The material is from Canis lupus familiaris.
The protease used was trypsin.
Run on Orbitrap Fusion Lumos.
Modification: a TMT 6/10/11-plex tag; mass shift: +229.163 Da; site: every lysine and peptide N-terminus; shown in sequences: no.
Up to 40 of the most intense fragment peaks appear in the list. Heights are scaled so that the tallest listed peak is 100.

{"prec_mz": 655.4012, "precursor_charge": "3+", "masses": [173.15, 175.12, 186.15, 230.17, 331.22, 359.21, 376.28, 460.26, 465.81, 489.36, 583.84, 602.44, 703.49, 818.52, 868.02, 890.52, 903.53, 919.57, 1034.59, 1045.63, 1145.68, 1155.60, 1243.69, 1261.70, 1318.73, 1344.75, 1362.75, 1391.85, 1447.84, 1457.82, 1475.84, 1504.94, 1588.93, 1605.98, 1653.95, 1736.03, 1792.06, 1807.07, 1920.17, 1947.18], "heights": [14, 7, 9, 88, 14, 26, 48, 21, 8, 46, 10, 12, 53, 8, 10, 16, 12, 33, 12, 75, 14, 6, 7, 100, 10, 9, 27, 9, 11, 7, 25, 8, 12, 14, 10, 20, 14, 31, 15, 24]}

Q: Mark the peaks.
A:
- 376.28: y1
- 489.36: y2
- 602.44: y3
- 703.49: y4
- 818.52: y5
- 919.57: y6
- 1034.59: y7
- 1391.85: y8
- 1504.94: y9
- 1605.98: y10
- 359.21: b1
- 460.26: b2
- 465.81: b4++
- 1045.63: b5
- 1261.70: b7
- 1362.75: b8
- 1475.84: b9
- 1588.93: b10
- 1243.69: b7-H2O
- 1344.75: b8-H2O
- 1457.82: b9-H2O
- 331.22: a1
- 1447.84: a9
- 230.17: whole tag

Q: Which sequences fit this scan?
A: ETIKDTDTILK
How sure: confident

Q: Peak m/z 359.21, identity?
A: The signal at m/z 359.21 is annotated b1: the first residue (E), charge 1+.